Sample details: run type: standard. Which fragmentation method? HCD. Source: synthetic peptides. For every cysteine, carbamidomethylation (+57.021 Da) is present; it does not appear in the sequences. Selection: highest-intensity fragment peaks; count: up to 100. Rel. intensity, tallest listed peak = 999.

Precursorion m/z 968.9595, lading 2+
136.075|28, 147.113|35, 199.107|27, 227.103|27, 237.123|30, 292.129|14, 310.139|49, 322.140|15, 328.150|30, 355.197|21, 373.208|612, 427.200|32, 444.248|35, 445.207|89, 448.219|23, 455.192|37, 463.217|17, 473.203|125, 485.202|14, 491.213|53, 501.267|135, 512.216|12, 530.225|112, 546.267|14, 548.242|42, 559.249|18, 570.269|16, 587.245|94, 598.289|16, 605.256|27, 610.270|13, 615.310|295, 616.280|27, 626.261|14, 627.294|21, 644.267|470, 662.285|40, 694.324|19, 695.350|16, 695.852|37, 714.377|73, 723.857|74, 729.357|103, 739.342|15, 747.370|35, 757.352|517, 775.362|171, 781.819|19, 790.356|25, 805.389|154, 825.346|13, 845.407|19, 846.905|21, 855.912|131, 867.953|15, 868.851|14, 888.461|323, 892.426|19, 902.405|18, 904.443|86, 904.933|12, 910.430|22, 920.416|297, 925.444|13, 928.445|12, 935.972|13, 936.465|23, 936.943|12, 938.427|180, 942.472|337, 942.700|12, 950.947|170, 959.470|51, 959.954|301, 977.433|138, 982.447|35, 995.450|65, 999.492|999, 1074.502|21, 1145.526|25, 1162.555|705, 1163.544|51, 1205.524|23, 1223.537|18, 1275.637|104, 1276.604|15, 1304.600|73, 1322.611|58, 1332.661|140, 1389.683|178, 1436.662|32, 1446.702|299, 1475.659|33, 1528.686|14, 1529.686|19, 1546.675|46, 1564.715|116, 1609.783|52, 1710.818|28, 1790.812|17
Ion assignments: 147.113 -> y1+ +K, 373.208 -> y3+ +PE, 444.248 -> y4+ +A, 501.267 -> y5+ +G, 615.310 -> y6+ +N, 714.377 -> y7+ +V, 942.472 -> y9+ +PM, 999.492 -> y10+ +G, 1162.555 -> y11+ +Y, 1275.637 -> y12+ +L, 1332.661 -> y13+ +G, 1389.683 -> y14+ +G, 695.350 -> y14++, 1446.702 -> y15+ +G, 723.857 -> y15++, 1609.783 -> y16+ +Y, 805.389 -> y16++, 1710.818 -> y17+ +T, 855.912 -> y17++, 904.443 -> y18++ +P, 227.103 -> b2+ +EP, 328.150 -> b3+ +T, 491.213 -> b4+ +Y, 548.242 -> b5+ +G, 605.256 -> b6+ +G, 662.285 -> b7+ +G, 775.362 -> b8+ +L, 938.427 -> b9+ +Y, 995.450 -> b10+ +G, 1223.537 -> b12+ +PM, 1322.611 -> b13+ +V, 1436.662 -> b14+ +N, 1564.715 -> b16+ +GA, 1790.812 -> b18+ +PE, 355.197 -> y3-H2O+, 598.289 -> y6-NH3+, 925.444 -> y9-NH3+, 1145.526 -> y11-NH3+, 846.905 -> y17-H2O++, 310.139 -> b3-H2O+, 473.203 -> b4-H2O+, 530.225 -> b5-H2O+, 587.245 -> b6-H2O+, 644.267 -> b7-H2O+, 757.352 -> b8-H2O+, 920.416 -> b9-H2O+, 977.433 -> b10-H2O+, 1205.524 -> b12-H2O+, 1304.600 -> b13-H2O+, 1475.659 -> b15-H2O+, 199.107 -> a2+, 463.217 -> a4+, 747.370 -> a8+, 910.430 -> a9+, 959.954 -> parent-H2O++, 322.140 -> internal TYG, 570.269 -> internal PMVNGA, 136.075 -> imm Y
What it could be: {"EPTYGGGLYGPMVNGAPEK": 0.99}
Modifications: none | Monoisotopic mass: 1935.9037 Da | Precursor error: +0.4 ppm | Explained intensity: 84% | Backbone bonds with an ion: 16 of 18 | Stretches of unproven order: P11-M12, P17-E18